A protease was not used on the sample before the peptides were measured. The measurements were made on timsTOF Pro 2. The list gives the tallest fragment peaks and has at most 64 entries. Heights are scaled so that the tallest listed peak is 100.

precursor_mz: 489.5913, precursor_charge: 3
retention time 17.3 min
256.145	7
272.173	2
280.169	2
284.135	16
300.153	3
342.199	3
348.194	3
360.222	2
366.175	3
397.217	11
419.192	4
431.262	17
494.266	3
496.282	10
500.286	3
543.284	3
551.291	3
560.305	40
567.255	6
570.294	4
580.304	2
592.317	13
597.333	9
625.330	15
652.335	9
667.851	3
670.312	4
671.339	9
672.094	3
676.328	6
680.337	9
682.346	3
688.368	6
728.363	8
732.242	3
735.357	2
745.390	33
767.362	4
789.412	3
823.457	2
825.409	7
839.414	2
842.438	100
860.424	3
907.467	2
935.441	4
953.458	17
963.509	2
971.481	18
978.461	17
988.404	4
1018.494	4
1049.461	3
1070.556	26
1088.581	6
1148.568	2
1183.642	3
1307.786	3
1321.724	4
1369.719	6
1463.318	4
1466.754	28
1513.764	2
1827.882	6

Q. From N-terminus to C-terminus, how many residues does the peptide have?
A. Length: 13 residues.

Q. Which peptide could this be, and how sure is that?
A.
#1 PWIVEPGQEAKRG (prob. 0.99)

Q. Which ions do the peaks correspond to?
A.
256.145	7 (a(2)+)
272.173	2 (unknown)
280.169	2 (unknown)
284.135	16 (b(2)+)
300.153	3 (unknown)
342.199	3 (internal IVE)
348.194	3 (unknown)
360.222	2 (y(3)+)
366.175	3 (unknown)
397.217	11 (b(3)+)
419.192	4 (unknown)
431.262	17 (y(4)+)
494.266	3 (unknown)
496.282	10 (b(4)+)
500.286	3 (unknown)
543.284	3 (y(5)-NH3+)
551.291	3 (unknown)
560.305	40 (y(5)+)
567.255	6 (unknown)
570.294	4 (unknown)
580.304	2 (unknown)
592.317	13 (y(11)++)
597.333	9 (a(5)+)
625.330	15 (b(5)+)
652.335	9 (unknown)
667.851	3 (unknown)
670.312	4 (unknown)
671.339	9 (y(6)-NH3+)
672.094	3 (unknown)
676.328	6 (y(12)-H2O++)
680.337	9 (unknown)
682.346	3 (unknown)
688.368	6 (y(6)+)
728.363	8 (y(7)-NH3+)
732.242	3 (unknown)
735.357	2 (unknown)
745.390	33 (y(7)+)
767.362	4 (unknown)
789.412	3 (unknown)
823.457	2 (unknown)
825.409	7 (y(8)-NH3+)
839.414	2 (unknown)
842.438	100 (y(8)+)
860.424	3 (unknown)
907.467	2 (b(8)+)
935.441	4 (unknown)
953.458	17 (y(9)-H2O+)
963.509	2 (unknown)
971.481	18 (y(9)+)
978.461	17 (unknown)
988.404	4 (unknown)
1018.494	4 (b(9)-H2O+)
1049.461	3 (unknown)
1070.556	26 (y(10)+)
1088.581	6 (unknown)
1148.568	2 (unknown)
1183.642	3 (y(11)+)
1307.786	3 (unknown)
1321.724	4 (unknown)
1369.719	6 (y(12)+)
1463.318	4 (unknown)
1466.754	28 (parent+)
1513.764	2 (unknown)
1827.882	6 (unknown)

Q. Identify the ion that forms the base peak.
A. That's y(8)+ at m/z 842.438, in other words the last 8 residues (PGQEAKRG), charge 1+.